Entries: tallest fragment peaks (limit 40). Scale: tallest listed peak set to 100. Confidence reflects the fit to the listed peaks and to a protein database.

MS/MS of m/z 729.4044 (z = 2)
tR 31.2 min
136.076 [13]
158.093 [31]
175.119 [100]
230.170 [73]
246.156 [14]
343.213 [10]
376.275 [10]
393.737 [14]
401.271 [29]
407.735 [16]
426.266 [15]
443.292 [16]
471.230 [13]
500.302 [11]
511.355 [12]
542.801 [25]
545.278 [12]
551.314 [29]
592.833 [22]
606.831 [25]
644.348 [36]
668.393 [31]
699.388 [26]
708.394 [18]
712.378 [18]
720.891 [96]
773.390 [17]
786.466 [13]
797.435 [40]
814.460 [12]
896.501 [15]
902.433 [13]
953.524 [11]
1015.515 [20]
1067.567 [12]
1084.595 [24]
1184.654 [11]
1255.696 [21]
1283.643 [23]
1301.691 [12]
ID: [TMT6plex]-GRLEEVGNQAR
Certainty: 0.99
Mods: a TMT 6/10/11-plex tag on the N-terminus
Monoisotopic mass: 1456.7949 Da
Mass error: -0.5 ppm
Backbone bonds with an ion: 8 of 10
Species: Mus musculus
Residues whose order the peaks leave open: G1-R2, G7-N8
Peak annotations: 158.09 [y1-NH3], 175.12 [y1], 230.17 [cleaved tag], 246.16 [y2], 407.74 [b5 2+], 426.27 [b2-NH3], 443.29 [b2], 471.23 [y4-NH3], 542.80 [b8 2+], 545.28 [y5], 606.83 [b9 2+], 644.35 [y6], 668.39 [b4-NH3], 720.89 [p-NH3 2+], 773.39 [y7], 786.47 [a5], 797.44 [b5-NH3], 814.46 [b5], 896.50 [b6-NH3], 902.43 [y8], 953.52 [b7-NH3], 1015.52 [y9], 1067.57 [b8-NH3], 1084.60 [b8]

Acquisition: Sample organism: Mus musculus. The proteins had been digested by trypsin. The instrument was Q Exactive HF.